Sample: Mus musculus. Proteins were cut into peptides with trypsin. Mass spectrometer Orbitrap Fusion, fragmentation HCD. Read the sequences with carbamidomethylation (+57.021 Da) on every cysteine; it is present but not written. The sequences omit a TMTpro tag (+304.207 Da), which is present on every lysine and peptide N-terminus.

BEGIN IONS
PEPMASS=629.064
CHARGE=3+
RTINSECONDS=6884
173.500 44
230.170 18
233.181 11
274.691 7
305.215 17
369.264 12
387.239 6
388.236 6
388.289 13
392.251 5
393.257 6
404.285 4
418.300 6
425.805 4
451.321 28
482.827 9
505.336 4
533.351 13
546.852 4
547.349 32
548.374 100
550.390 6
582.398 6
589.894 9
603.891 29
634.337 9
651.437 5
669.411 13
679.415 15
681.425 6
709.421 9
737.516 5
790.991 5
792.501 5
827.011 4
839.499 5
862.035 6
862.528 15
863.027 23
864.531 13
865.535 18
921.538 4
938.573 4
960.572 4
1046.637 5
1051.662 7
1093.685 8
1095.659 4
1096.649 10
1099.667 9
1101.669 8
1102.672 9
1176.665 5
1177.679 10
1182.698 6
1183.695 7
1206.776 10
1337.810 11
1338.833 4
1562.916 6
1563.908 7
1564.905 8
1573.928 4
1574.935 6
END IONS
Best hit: KINELMPK
Match probability: 99%
Modifications: only the fixed ones
Formula: C67[13C]21H152N14[15N]6O21S
Monoisotopic mass: 1884.1688 Da
Explained intensity: 46%
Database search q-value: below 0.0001
Protein match: Mesencephalic astrocyte-derived neurotrophic factor (Manf, Q9CXI5)
Residues: 160-167
Protein's organism: Mus musculus
Observed mass: 1884.170 Da
Order not shown by the fragments: none
Marked peaks: 451.32 [y1], 548.37 [y2], 274.69 [y2(2+)], 679.42 [y3], 792.50 [y4], 921.54 [y5], 737.52 [b1], 369.26 [b1(2+)], 425.81 [b2(2+)], 482.83 [b3(2+)], 1093.69 [b4], 547.35 [b4(2+)], 1206.78 [b5], 603.89 [b5(2+)], 1337.81 [b6], 669.41 [b6(2+)], 388.24 [y4-NH3(2+)], 709.42 [b7-NH3(2+)], 305.22 [cleaved tag]